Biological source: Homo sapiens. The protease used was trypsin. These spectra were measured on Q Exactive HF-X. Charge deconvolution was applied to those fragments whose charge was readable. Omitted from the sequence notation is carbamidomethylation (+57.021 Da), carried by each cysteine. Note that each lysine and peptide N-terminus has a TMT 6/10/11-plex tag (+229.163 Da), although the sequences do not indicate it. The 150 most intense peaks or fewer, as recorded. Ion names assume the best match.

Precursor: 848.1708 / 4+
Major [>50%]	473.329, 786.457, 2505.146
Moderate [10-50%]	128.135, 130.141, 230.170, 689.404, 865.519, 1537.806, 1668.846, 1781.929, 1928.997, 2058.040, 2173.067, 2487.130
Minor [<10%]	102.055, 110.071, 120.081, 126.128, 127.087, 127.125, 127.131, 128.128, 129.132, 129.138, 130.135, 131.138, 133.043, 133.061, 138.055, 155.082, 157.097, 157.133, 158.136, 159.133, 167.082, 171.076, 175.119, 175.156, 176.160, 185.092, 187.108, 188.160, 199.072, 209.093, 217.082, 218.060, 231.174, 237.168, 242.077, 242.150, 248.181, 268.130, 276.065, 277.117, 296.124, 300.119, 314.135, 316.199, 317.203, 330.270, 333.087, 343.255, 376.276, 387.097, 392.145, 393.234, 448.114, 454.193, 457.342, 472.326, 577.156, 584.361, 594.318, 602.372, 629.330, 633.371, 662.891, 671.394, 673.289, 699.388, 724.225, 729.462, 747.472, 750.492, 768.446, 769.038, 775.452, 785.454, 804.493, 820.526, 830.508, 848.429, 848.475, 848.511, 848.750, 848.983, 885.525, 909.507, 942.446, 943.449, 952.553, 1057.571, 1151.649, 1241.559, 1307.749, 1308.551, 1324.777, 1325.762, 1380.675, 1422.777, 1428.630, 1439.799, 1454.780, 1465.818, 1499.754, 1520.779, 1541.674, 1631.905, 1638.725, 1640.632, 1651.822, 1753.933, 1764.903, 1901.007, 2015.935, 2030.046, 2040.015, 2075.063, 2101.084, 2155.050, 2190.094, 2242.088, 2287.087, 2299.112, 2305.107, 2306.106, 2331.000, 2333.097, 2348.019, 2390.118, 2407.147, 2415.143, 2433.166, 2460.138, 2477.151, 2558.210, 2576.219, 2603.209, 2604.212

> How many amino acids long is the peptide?
23 residues.

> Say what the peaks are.
376.28 y1; 473.33 y2; 237.17 y2^2; 602.37 y3; 689.40 y4; 786.46 y5; 885.53 y6; 1057.57 y8; 393.23 b1; 750.49 b2; 865.52 b3; 952.55 b4; 1151.65 b6; 1307.75 b7; 1422.78 b8; 1537.81 b9; 1668.85 b10; 1781.93 b11; 1929.00 b12; 2058.04 b13; 2173.07 b14; 2333.10 b15; 2390.12 b16; 2505.15 b17; 2604.21 b18; 584.36 y3-H2O; 671.39 y4-H2O; 768.45 y5-H2O; 1520.78 b9-NH3; 1651.82 b10-NH3; 1764.90 b11-NH3; 2040.02 b13-H2O; 2155.05 b14-H2O; 2487.13 b17-H2O; 1753.93 a11; 1901.01 a12; 2030.05 a13; 2305.11 a15; 2477.15 a17; 2576.22 a18; 157.10 int. PS-CO; 167.08 int. PS-H2O; 185.09 int. PS; 199.07 int. SE-H2O; 217.08 int. SE; 218.06 int. CG; 276.07 int. DC; 277.12 int. FE; 296.12 int. PSE-H2O; 314.14 int. PSE; 333.09 int. DCG; 392.15 int. FED; 448.11 int. DCGD; 102.06 imm(E); 120.08 imm(F); 133.04 imm(C(cam)); 230.17 cleaved tag; 126.13 tag reporter; 127.13 tag reporter; 127.13 tag reporter; 128.13 tag reporter; 128.14 tag reporter; 129.13 tag reporter; 129.14 tag reporter; 130.14 tag reporter; 130.14 tag reporter; 131.14 tag reporter; 231.17 cleaved tag iso1; 2306.11 a15 iso1

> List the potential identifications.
{"YKDSAQRDDMIFEDCGDVPSEPK": "99%"}